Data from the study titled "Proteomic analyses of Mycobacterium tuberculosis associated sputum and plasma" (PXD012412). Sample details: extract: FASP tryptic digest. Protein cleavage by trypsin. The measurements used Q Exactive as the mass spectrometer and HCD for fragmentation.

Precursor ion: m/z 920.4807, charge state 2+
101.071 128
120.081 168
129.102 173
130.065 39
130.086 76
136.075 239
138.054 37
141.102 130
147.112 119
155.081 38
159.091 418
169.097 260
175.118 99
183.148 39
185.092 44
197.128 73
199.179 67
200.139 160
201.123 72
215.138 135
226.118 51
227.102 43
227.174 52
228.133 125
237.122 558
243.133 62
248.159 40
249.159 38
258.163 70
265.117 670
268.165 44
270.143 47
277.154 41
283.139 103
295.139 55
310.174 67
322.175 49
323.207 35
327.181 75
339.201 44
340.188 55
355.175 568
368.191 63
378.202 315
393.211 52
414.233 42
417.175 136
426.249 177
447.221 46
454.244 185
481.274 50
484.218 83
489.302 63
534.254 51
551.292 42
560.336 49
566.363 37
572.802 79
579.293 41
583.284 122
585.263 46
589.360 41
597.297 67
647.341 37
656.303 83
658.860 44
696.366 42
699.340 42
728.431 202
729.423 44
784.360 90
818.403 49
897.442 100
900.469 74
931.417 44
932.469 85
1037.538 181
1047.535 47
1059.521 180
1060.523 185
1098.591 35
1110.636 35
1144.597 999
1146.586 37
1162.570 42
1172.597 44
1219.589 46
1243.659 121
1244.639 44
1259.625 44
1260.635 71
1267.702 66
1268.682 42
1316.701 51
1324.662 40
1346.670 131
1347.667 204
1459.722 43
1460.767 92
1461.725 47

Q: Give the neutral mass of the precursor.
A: Using (m/z − 1.00728) × 2, the mass is 1838.947 Da.

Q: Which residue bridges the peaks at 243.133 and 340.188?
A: The spacing of 97.055 matches proline (P), whose residue mass is 97.053.

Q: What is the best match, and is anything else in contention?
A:
  EIPAWVPFD[+57.0215]PAAQITK: 90%

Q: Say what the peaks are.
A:
147.112 y1
248.159 y2
489.302 y4
560.336 y5
728.431 y7
900.469 y8
1047.535 y9
1144.597 y10
572.802 y10²⁺
1243.659 y11
243.133 b2
340.188 b3
597.297 b5
696.366 b6
129.102 y1-H2O
130.086 y1-NH3
322.175 b3-H2O
393.211 b4-H2O
579.293 b5-H2O
1461.725 b13-H2O
215.138 a2
355.175 internal PAW
368.191 internal PAAQ
414.233 internal AQIT
417.175 internal PFD[+57.0215]
454.244 internal PAWV
481.274 internal PAAQI
551.292 internal PAWVP
585.263 internal PFD[+57.0215]PA
656.303 internal PFD[+57.0215]PAA
101.071 immonium Q
120.081 immonium F
159.091 immonium W

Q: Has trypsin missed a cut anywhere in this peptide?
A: Zero missed sites.

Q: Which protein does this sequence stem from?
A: Zinc-alpha-2-glycoprotein (AZGP1, P25311, Homo sapiens), residues 150 to 165.

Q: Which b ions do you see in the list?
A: b2, b3, b5 and b6.

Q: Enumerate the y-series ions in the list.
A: y1, y2, y4, y5, y7, y8, y9, y10 and y11.